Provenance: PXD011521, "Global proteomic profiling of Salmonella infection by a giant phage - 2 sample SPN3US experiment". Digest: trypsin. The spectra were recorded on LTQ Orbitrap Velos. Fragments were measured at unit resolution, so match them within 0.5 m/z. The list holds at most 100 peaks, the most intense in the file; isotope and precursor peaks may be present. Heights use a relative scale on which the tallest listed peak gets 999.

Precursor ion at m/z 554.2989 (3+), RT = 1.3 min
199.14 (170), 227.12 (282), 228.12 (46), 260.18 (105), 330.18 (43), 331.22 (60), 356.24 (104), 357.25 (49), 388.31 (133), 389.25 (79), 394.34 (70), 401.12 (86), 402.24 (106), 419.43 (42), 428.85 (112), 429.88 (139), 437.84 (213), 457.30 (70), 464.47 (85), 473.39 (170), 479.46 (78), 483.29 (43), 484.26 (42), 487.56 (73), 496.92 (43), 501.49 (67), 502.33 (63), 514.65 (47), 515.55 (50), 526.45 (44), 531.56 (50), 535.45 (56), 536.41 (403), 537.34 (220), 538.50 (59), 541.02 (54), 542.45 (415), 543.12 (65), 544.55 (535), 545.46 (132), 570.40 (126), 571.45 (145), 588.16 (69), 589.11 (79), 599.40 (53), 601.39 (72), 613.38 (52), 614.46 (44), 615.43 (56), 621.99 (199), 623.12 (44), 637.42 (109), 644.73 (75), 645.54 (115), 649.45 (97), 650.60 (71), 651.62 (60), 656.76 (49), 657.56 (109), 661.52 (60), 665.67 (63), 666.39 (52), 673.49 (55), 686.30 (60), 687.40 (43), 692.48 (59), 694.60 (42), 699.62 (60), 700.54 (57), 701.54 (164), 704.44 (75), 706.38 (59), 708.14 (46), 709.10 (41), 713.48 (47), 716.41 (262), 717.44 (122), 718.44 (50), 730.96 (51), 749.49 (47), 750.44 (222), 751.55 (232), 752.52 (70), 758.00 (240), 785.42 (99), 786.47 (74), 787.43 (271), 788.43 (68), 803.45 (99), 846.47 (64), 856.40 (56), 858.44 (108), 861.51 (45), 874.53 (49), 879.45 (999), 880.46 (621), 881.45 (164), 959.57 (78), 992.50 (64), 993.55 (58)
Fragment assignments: 260.18 -> y2+, 331.22 -> y3+, 388.31 -> y4+, 601.39 -> y6+, 716.41 -> y7+, 787.43 -> y8+, 858.44 -> y9+, 429.88 -> y9++, 571.45 -> y12++, 621.99 -> y13++, 657.56 -> y14++, 704.44 -> b7+, 803.45 -> b8+, 402.24 -> b8++, 874.53 -> b9+, 437.84 -> b9++, 473.39 -> b10++, 637.42 -> b13++, 701.54 -> b15++, 401.12 -> b4-H2O+, 785.42 -> b8-H2O+, 428.85 -> b9-H2O++, 464.47 -> b10-H2O++, 717.44 -> y7+ iso1, 788.43 -> y8+ iso1
Best candidate: EAFATLAVAADNVGALK
Certainty: 0.99
Also possible: none close
PTMs: none; Mass error: -5.0 ppm; Matched intensity: 27%; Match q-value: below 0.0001; Measured neutral mass: 1659.875 Da